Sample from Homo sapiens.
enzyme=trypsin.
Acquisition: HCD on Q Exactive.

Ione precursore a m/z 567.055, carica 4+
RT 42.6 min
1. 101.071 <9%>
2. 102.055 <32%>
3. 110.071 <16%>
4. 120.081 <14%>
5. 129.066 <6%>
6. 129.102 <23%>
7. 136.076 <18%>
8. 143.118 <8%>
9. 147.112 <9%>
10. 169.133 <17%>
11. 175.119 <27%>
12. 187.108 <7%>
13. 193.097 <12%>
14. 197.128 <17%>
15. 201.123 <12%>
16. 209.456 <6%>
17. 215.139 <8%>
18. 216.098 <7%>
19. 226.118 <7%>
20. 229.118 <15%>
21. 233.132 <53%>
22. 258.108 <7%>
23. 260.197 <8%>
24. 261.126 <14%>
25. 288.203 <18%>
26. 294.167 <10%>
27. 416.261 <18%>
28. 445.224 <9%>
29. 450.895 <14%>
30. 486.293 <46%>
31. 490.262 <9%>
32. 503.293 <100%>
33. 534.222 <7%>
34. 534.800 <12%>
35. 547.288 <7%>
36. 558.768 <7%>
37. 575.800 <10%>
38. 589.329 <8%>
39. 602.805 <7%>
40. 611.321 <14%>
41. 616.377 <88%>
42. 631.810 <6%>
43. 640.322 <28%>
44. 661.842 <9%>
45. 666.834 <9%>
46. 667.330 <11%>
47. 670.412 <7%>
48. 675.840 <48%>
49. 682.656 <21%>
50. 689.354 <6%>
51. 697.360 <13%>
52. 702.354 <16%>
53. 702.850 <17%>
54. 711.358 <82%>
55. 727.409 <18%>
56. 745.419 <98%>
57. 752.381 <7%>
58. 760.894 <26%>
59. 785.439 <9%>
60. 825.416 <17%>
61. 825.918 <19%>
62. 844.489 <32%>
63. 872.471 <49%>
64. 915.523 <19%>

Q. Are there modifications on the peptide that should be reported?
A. No modification to report.

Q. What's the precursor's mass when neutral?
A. 2264.191 Da = 4 × (m/z − 1.00728).

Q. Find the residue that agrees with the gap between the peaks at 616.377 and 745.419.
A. gap=129.042; residue=glutamate (E); residue mass=129.043

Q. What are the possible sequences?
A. HRTQKEIEQEAAVELSQLR (confidence 0.99)

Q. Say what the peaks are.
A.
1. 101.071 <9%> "Imm-Q"
2. 102.055 <32%> "Imm-E"
3. 110.071 <16%> "Imm-H"
4. 120.081 <14%> "n/a"
5. 129.066 <6%> "n/a"
6. 129.102 <23%> "n/a"
7. 136.076 <18%> "n/a"
8. 143.118 <8%> "n/a"
9. 147.112 <9%> "n/a"
10. 169.133 <17%> "n/a"
11. 175.119 <27%> "y1"
12. 187.108 <7%> "n/a"
13. 193.097 <12%> "n/a"
14. 197.128 <17%> "n/a"
15. 201.123 <12%> "int LS"
16. 209.456 <6%> "n/a"
17. 215.139 <8%> "n/a"
18. 216.098 <7%> "int SQ"
19. 226.118 <7%> "n/a"
20. 229.118 <15%> "int VE"
21. 233.132 <53%> "n/a"
22. 258.108 <7%> "int EQ"
23. 260.197 <8%> "n/a"
24. 261.126 <14%> "n/a"
25. 288.203 <18%> "y2"
26. 294.167 <10%> "b2"
27. 416.261 <18%> "y3"
28. 445.224 <9%> "n/a"
29. 450.895 <14%> "b11^3"
30. 486.293 <46%> "n/a"
31. 490.262 <9%> "n/a"
32. 503.293 <100%> "y4"
33. 534.222 <7%> "n/a"
34. 534.800 <12%> "n/a"
35. 547.288 <7%> "n/a"
36. 558.768 <7%> "n/a"
37. 575.800 <10%> "b9^2"
38. 589.329 <8%> "n/a"
39. 602.805 <7%> "n/a"
40. 611.321 <14%> "n/a"
41. 616.377 <88%> "y5"
42. 631.810 <6%> "b10-NH3^2"
43. 640.322 <28%> "b10^2"
44. 661.842 <9%> "n/a"
45. 666.834 <9%> "b11-H2O^2"
46. 667.330 <11%> "b11-NH3^2"
47. 670.412 <7%> "n/a"
48. 675.840 <48%> "b11^2"
49. 682.656 <21%> "n/a"
50. 689.354 <6%> "n/a"
51. 697.360 <13%> "n/a"
52. 702.354 <16%> "b12-H2O^2"
53. 702.850 <17%> "b12-NH3^2"
54. 711.358 <82%> "b12^2"
55. 727.409 <18%> "y6-H2O"
56. 745.419 <98%> "y6"
57. 752.381 <7%> "b13-NH3^2"
58. 760.894 <26%> "b13^2"
59. 785.439 <9%> "n/a"
60. 825.416 <17%> "b14^2"
61. 825.918 <19%> "b14^2 isotope"
62. 844.489 <32%> "y7"
63. 872.471 <49%> "n/a"
64. 915.523 <19%> "y8"